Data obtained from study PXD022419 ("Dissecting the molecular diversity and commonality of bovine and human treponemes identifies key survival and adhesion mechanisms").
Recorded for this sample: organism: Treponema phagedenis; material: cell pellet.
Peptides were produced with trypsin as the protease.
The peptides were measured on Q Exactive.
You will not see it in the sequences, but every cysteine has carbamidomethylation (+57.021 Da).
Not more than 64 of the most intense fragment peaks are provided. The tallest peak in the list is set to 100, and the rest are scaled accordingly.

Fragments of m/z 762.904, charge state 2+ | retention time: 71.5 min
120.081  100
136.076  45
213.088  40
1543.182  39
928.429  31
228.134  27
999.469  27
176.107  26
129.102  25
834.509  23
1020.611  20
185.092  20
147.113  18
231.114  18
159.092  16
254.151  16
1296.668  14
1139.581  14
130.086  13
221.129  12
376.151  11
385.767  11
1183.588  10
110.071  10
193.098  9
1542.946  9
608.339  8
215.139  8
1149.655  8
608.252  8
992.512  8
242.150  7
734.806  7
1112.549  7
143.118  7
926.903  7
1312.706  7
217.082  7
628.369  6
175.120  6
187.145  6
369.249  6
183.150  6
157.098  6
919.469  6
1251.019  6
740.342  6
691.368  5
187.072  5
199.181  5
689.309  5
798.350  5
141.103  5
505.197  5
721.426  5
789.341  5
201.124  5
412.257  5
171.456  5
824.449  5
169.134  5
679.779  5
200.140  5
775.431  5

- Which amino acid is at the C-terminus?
  Residue: lysine (K).

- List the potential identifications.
  PDYESVLLQFSVK
P(correct): 99%

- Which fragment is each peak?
  - immonium F, 120.081
- y1-H2O, 129.102
- y1-NH3, 130.086
- immonium Y, 136.076
- y1, 147.113
- a2, 185.092
- b2, 213.088
- b3, 376.151
- b4, 505.197
- y5, 608.339
- y6, 721.426
- y7, 834.509
- y9, 1020.611
- y10, 1149.655
- y11, 1312.706

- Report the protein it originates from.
  Outer membrane protein assembly factor BamA (yaeT, A0A0B7GPX9, Treponema phagedenis), residues 90 to 102; the same sequence is also encoded elsewhere (other genes: 1).

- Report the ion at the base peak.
  The peak at m/z 120.081 comes from immonium F, that is, the immonium ion of phenylalanine.

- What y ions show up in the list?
  y1, y5, y6, y7, y9, y10 and y11.